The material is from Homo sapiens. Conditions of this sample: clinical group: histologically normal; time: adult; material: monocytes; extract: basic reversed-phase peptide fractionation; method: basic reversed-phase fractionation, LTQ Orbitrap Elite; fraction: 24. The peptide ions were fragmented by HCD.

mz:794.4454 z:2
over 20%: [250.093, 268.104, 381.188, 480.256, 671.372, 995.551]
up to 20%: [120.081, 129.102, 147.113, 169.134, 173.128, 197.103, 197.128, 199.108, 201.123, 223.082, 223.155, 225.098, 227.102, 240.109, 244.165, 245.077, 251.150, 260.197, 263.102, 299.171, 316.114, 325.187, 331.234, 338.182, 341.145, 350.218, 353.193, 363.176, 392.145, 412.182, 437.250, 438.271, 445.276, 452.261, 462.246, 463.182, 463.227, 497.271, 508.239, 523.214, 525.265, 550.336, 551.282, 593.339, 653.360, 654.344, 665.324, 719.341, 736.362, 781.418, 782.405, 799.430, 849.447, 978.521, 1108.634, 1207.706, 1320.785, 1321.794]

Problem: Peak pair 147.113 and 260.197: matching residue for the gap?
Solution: Taking the difference yields 113.084, in agreement with leucine or isoleucine (L/I), residue mass 113.084.

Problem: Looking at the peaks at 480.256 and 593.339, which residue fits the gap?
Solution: The gap is 113.083, which matches leucine or isoleucine (L/I), residue mass 113.084.

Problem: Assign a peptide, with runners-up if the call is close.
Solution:
1) [Carbamyl]-SHLVLPVQPENALK [0.99]

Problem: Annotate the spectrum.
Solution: y1 +K (147.113); y2 +L (260.197); y3 +A (331.234); y4 +N (445.276); y6 +PE (671.372); y7 +Q (799.430); y9 +PV (995.551); y10 +L (1108.634); y11 +V (1207.706); y12 +L (1320.785); b2 +[Carbamyl]-SH (268.104); b3 +L (381.188); b4 +V (480.256); b5 +L (593.339); y1-H2O (129.102); y6-H2O (653.360); y6-NH3 (654.344); y7-H2O (781.418); y7-NH3 (782.405); y9-NH3 (978.521); b2-H2O (250.093); b3-H2O (363.176); b4-H2O (462.246); a2 (240.109); a3 (353.193); a4 (452.261); int. PV-CO (169.134); int. PV (197.128); int. PE-CO (199.108); int. HL-CO (223.155); int. PE (227.102); int. HL (251.150); int. NAL (299.171); int. PVQ (325.187); int. PEN (341.145); int. HLV (350.218); int. PENA (412.182); int. LPVQ (438.271); int. PENAL (525.265); int. PVQPE (551.282); int. PVQPEN (665.324); y12 M+1 (1321.794)

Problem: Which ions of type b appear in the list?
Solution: b2, b3, b4 and b5.

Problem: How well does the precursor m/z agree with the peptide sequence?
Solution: With a calculated m/z of 794.4463, the error comes to -1.1 ppm.

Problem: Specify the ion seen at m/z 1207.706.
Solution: The peak at m/z 1207.706 is assigned to y11, which represents the last 11 residues (VLPVQPENALK), charge 1+.

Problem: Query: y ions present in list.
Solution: y1, y2, y3, y4, y6, y7, y9, y10, y11 and y12.